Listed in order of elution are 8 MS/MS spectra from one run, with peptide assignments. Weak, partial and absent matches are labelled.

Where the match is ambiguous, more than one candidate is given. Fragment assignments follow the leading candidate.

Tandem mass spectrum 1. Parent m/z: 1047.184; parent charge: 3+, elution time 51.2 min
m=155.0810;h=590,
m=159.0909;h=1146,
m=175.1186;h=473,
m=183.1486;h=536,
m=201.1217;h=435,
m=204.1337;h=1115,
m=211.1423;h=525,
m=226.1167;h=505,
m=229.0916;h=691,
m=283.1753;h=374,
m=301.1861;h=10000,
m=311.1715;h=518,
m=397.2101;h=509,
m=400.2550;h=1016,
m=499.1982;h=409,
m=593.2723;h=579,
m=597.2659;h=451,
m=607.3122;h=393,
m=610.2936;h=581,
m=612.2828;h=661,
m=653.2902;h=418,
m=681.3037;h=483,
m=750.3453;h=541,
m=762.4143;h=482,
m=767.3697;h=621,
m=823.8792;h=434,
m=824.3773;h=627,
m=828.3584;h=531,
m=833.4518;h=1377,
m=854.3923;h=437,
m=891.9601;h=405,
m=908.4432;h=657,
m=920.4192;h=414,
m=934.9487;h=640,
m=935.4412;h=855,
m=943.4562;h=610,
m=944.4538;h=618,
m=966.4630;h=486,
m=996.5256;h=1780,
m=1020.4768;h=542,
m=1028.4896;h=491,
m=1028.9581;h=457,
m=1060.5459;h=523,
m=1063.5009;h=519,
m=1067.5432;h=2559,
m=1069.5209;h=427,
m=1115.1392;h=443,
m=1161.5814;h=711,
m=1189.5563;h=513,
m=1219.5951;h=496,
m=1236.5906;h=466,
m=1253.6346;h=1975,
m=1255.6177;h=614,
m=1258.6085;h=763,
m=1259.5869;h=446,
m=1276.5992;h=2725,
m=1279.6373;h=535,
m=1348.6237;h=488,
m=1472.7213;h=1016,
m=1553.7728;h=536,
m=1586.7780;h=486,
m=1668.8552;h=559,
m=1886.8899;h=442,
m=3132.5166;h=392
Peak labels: 301.1861 y3, 1067.5432 y10, 1253.6346 y11, 996.5256 y9, 833.4518 y8, 159.0909 imm W, 204.1337 y2, 400.2550 y4, 229.0916 internal-NN, 155.0810 b2, 610.2936 internal-PVNNNA, 183.1486 internal-PL-CO, 211.1423 internal-PL, 1060.5459 b10, 311.1715 internal-PVN, 397.2101 b4, 762.4143 y7, 1236.5906 y11-NH3, 607.3122 b6-NH3, 283.1753 y3-H2O
Candidates, best first:
#1 GPLENLADHLVDPVNNNAWAYATNFVPGK with an M+3 precursor	30%
#2 GPLEN[Deamidated]LVDHLADPVNNNAWAYATNFVPGK with an M+2 precursor	25%
#3 GPLENLVDHLADPVNN[Deamidated]NAWAYATNFVPGK with an M+2 precursor	15%
#4 GPLENLVDHLADPVN[Deamidated]NNAWAYATNFVPGK with an M+2 precursor	15%

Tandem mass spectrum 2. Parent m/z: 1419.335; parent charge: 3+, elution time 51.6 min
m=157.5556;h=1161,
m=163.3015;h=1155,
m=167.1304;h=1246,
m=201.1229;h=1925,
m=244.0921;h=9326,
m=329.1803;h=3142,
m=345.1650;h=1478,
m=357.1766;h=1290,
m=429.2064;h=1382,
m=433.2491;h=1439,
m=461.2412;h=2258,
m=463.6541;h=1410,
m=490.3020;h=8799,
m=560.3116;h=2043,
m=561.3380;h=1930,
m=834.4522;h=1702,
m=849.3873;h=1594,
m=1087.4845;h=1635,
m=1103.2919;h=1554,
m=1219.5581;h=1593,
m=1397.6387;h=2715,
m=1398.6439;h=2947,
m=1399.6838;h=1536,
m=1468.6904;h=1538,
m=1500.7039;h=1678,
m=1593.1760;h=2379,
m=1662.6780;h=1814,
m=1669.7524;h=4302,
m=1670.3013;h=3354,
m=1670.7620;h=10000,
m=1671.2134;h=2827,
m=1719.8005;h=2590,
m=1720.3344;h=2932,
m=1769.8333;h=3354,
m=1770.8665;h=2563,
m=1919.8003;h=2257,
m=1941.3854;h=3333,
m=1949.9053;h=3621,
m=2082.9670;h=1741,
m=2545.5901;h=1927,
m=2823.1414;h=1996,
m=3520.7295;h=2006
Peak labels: 1670.7620 y15 isotope, 244.0921 b3, 490.3020 y4, 1669.7524 y15, 1949.9053 y35^2, 1941.3854 y35-NH3^2, 329.1803 a4, 1398.6439 y12 isotope, 1397.6387 y12, 1719.8005 y31^2, 461.2412 internal-PTYV, 561.3380 y5, 834.4522 y7, 1468.6904 y13, 357.1766 b4
Candidates, best first:
#1 GADIPTYVVGVNEQDYSHEVADIISNASC[Carbamidomethyl]TTNC[Carbamidomethyl]LAPFVK with an M+1 precursor	80%

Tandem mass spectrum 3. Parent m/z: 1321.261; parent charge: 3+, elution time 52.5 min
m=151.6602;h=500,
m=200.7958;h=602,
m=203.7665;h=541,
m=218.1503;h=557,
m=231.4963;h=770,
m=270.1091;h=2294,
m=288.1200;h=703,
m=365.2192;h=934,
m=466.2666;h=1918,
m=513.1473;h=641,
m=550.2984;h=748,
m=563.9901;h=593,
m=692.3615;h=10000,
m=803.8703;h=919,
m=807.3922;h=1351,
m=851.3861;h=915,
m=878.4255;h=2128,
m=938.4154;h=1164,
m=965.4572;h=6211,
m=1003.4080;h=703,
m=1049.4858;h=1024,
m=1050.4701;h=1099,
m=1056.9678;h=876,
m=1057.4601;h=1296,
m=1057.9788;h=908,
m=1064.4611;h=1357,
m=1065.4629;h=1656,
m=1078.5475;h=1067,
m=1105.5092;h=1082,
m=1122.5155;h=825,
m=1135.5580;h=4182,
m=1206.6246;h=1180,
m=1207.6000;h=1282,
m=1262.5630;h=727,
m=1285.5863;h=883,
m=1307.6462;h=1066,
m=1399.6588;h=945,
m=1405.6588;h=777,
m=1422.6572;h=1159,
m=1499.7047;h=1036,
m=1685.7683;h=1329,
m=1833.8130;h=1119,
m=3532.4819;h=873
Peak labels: 692.3615 y6, 965.4572 y9, 1135.5580 y11, 270.1091 internal-PGD, 878.4255 y8, 466.2666 y4, 807.3922 y7, 938.4154 b9, 1422.6572 y14, 1833.8130 y35-NH3^2, 1078.5475 y10, 1307.6462 y13, 1499.7047 b14, 1049.4858 y20^2, 365.2192 y3, 851.3861 b8, 1285.5863 b12, 1122.5155 b11, 1405.6588 y14-NH3, 288.1200 internal-DTA, 218.1503 y2
Candidates, best first:
#1 YLGPFSGESPSYLTSEFPGDYGWDTAGLSADPETFAK with an M+2 precursor	90%
Theoretical neutral mass: 3958.7738 Da
Bonds covered: 17 of 36

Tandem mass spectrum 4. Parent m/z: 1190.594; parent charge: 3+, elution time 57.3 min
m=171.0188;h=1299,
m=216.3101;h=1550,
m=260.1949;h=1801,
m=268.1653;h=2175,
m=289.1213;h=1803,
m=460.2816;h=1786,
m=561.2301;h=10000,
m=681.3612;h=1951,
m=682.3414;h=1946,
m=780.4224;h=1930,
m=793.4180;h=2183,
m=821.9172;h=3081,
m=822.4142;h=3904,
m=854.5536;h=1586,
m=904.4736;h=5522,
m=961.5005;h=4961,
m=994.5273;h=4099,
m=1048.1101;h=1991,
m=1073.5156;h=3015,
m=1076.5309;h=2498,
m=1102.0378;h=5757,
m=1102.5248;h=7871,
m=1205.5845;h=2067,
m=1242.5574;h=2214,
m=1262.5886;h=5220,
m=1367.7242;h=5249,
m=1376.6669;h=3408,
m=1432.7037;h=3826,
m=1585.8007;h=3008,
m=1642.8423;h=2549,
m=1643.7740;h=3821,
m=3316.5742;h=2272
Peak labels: 561.2301 internal-PGGSFD, 1102.0378 y21^2, 1367.7242 b14, 1262.5886 y11, 961.5005 y8, 994.5273 b11, 822.4142 y15^2 isotope, 1432.7037 y13, 821.9172 y15^2, 1585.8007 y30-H2O^2, 1642.8423 y15, 1076.5309 y9, 268.1653 internal-GPL, 681.3612 b8, 780.4224 b9, 260.1949 y2, 460.2816 y4
Candidates, best first:
#1 VAGGPLGEVVDPLYPGGSFDPLGLADDPE[Carbamidomethyl]AFAELK	25%
#2 VAGGPLGEVVDPLYPGGSFDPLGLADD[Carbamidomethyl]PEAFAELK	10%

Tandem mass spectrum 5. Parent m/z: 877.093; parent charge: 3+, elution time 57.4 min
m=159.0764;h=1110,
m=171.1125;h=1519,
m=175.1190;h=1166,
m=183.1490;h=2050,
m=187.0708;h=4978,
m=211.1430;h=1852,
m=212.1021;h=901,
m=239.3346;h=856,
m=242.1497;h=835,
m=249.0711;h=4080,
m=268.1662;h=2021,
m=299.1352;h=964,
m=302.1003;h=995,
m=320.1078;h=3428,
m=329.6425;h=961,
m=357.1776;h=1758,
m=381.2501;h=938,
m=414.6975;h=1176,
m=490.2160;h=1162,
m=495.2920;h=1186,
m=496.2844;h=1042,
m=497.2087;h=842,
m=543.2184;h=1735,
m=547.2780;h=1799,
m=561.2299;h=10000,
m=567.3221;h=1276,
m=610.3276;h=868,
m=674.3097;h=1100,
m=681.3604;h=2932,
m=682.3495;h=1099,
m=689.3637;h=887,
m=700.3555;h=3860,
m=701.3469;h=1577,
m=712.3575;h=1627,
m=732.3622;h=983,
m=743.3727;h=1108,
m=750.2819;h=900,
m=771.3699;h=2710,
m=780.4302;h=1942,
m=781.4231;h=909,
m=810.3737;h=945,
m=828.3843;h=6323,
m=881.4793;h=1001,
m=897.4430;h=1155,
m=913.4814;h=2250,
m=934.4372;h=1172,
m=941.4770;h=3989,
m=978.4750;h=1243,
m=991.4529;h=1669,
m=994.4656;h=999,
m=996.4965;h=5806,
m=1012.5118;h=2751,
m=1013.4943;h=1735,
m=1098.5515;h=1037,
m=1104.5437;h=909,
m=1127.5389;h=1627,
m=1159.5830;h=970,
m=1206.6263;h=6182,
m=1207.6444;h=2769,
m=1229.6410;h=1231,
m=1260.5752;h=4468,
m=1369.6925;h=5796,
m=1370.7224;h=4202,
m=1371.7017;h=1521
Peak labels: 561.2299 internal-PGGSFD, 1206.6263 b13, 996.4965 b11, 1369.6925 b14, 1260.5752 y13, 249.0711 y2, 700.3555 y7, 320.1078 y3, 681.3604 b8, 268.1662 internal-GPL, 780.4302 b9, 357.1776 internal-GLAD, 171.1125 b2, 978.4750 b11-H2O, 495.2920 b6, 490.2160 y5, 682.3495 y7-H2O, 881.4793 b10, 302.1003 y3-H2O, 299.1352 internal-PGGS, 381.2501 internal-PLGL, 212.1021 internal-GGP, 242.1497 internal-GLA
Candidates, best first:
#1 VAGGPLGEVTDPLYPGGSFDPLGLADD	90%
Theoretical neutral mass: 2628.2595 Da
Bonds covered: 12 of 26
Specificity: one end was not made by the enzyme

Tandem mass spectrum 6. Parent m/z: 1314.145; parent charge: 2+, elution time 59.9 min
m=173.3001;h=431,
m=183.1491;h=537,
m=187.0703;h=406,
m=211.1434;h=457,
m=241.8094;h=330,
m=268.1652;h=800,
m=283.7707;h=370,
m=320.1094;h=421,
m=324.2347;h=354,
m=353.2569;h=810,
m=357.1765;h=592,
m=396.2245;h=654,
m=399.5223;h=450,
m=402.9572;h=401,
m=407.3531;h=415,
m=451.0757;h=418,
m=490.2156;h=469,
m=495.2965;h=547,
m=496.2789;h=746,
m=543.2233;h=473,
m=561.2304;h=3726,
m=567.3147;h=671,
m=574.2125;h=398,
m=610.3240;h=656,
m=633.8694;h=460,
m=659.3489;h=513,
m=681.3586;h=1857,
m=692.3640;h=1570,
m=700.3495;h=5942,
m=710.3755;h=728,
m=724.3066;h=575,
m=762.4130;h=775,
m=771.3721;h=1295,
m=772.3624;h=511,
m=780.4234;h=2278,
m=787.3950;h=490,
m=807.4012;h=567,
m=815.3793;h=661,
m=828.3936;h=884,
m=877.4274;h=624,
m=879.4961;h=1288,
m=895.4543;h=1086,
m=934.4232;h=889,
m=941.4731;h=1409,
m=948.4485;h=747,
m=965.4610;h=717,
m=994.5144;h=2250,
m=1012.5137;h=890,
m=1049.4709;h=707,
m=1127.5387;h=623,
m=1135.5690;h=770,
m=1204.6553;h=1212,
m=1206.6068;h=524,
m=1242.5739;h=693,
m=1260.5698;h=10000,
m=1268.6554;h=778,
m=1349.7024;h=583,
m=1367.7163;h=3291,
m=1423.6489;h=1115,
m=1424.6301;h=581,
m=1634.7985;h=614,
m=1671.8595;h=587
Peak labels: 1260.5698 y13, 700.3495 y7, 561.2304 internal-PGGSFD, 1367.7163 b14, 780.4234 b9, 994.5144 b11, 681.3586 b8, 879.4961 b10, 1204.6553 b13, 1423.6489 y14, 268.1652 internal-GPL, 762.4130 b9-H2O, 496.2789 internal-PLGEV, 1049.4709 y10, 1242.5739 y13-H2O, 567.3147 internal-PLGLAD, 815.3793 y8, 357.1765 internal-GLAD, 1349.7024 b14-H2O, 495.2965 b6, 183.1491 internal-PL-CO, 490.2156 y5, 211.1434 internal-PL, 320.1094 y3, 187.0703 internal-GE
Candidates, best first:
#1 VAGGPLGEVVDPLYPGGSFDPLGLADD	90%
Theoretical neutral mass: 2626.2803 Da
Bonds covered: 12 of 26
Specificity: one end was not made by the enzyme

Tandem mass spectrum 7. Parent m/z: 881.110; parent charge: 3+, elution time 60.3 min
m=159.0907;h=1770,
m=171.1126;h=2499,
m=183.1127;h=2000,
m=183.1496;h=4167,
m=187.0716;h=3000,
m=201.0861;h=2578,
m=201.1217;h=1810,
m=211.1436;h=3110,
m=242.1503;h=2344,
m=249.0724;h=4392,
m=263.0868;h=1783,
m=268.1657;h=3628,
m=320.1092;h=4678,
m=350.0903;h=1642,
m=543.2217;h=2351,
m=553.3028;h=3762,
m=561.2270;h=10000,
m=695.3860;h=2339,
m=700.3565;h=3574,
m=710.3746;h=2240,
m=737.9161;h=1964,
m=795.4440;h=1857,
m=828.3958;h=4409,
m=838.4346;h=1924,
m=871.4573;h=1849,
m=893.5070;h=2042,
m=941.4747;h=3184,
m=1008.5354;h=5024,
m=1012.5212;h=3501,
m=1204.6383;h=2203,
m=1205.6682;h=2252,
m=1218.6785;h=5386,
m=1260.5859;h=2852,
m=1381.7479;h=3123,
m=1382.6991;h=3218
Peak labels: 1218.6785 b13, 1008.5354 b11, 320.1092 y3, 249.0724 y2, 268.1657 internal-GPL, 700.3565 y7, 1381.7479 b14, 1260.5859 y13, 242.1503 b3, 695.3860 b8, 893.5070 b10
Candidates, best first:
#1 IAGGPLGEVVDPLYPGGSFDPLGLADD	90%
Theoretical neutral mass: 2640.2959 Da
Bonds covered: 9 of 26
Specificity: one end was not made by the enzyme

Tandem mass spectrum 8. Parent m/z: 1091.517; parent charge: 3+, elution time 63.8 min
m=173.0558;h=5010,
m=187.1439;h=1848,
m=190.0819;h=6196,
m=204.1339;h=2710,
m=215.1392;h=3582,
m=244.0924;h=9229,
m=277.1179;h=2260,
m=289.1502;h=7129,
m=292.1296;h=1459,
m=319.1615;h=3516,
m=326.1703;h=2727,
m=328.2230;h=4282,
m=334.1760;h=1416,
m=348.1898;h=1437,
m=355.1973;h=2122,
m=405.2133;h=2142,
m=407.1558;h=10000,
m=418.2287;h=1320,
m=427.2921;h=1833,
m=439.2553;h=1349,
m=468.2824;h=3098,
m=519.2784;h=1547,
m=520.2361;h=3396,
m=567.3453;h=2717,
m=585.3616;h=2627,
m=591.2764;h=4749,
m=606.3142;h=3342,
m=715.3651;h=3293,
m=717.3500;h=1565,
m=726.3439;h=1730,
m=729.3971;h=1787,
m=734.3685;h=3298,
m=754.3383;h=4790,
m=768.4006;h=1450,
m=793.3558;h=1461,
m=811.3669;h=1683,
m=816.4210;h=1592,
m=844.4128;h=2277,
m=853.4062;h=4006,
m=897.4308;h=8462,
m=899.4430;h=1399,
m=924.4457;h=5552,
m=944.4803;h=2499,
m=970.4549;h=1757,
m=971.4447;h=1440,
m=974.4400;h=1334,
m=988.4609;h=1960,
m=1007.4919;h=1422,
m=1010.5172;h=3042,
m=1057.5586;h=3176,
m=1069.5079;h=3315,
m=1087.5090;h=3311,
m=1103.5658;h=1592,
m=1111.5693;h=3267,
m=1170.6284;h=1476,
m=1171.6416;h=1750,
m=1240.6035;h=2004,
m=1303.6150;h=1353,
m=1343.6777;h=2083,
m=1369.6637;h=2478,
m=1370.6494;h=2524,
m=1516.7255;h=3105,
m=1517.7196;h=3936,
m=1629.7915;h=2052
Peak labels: 407.1558 b3, 244.0924 b2, 289.1502 y3, 190.0819 y2, 924.4457 b8, 173.0558 y2-NH3, 754.3383 b6, 591.2764 b5, 853.4062 b7, 520.2361 b4, 1087.5090 b9, 715.3651 internal-PLDLFE, 326.1703 internal-PLD, 405.2133 internal-QYI, 726.3439 a6, 348.1898 internal-YIA, 334.1760 internal-AYV, 439.2553 internal-PLDL
Candidates, best first:
#1 DQYIAYVAYPLDLFEEGSVTNM[Oxidation]FTSIVGN	85%
Theoretical neutral mass: 3271.5271 Da
Bonds covered: 10 of 28
Specificity: one end was not made by the enzyme

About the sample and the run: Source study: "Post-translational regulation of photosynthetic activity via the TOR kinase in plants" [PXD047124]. The biological source of the sample is Nicotiana benthamiana. Recorded for this sample: material: leaf; treatment: biotin labelling; time: 30 min; extract: streptavidin enrichment of biotinylated proteins. Protein digestion was performed with trypsin. Acquired on Q Exactive with HCD.